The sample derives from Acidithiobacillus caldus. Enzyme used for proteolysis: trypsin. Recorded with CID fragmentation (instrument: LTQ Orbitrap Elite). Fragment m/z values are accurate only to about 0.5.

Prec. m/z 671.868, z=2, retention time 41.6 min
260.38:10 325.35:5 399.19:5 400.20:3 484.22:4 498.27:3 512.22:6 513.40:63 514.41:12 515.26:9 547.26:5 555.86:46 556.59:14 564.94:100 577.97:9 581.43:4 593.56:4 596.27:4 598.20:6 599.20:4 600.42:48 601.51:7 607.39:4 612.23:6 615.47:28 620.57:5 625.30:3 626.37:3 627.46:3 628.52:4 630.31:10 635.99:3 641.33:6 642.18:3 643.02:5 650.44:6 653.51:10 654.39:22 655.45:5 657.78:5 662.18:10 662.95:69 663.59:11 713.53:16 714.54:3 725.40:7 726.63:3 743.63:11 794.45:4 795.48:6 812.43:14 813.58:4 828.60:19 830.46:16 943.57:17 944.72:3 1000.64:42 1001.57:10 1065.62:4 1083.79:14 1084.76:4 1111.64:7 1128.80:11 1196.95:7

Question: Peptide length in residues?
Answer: It contains 13 residues.

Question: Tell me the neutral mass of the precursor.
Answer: 1341.721 Da. Working: subtract the proton mass 1.00728 from the m/z, then multiply by 2.

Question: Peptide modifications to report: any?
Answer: Modifications to report: none.

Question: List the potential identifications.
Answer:
1. LTQGDDLSPGVLK: 0.99

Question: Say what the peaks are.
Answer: 564.94 [y11^2+] | 662.95 [precursor-H2O^2+] | 513.40 [y5] | 600.42 [y6] | 555.86 [y11-H2O^2+] | 1000.64 [y10] | 615.47 [y12^2+] | 828.60 [y8] | 943.57 [y9] | 830.46 [b8] | 713.53 [y7] | 812.43 [b8-H2O] | 514.41 [y5 isotope] | 1128.80 [y11] | 1001.57 [y10 isotope] | 630.31 [b6] | 260.38 [y2] | 725.40 [b7-H2O] | 601.51 [y6 isotope] | 1111.64 [y11-NH3] | 325.35 [b3-H2O] | 1065.62 [b11-H2O] | 714.54 [y7 isotope] | 498.27 [b5-NH3] | 944.72 [y9 isotope]

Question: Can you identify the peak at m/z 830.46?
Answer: Ion b8 is the peak at m/z 830.46: the first 8 residues (LTQGDDLS), charge 1+.

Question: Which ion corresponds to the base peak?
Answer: m/z 564.94 = y11^2+; the last 11 residues (QGDDLSPGVLK), charge 2+.

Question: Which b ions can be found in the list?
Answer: b6 and b8.

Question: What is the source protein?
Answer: DNA-directed RNA polymerase subunit beta (rpoB, A0A1E7YQS2), residues 1058 to 1070; it is shared, with other genes numbering 1.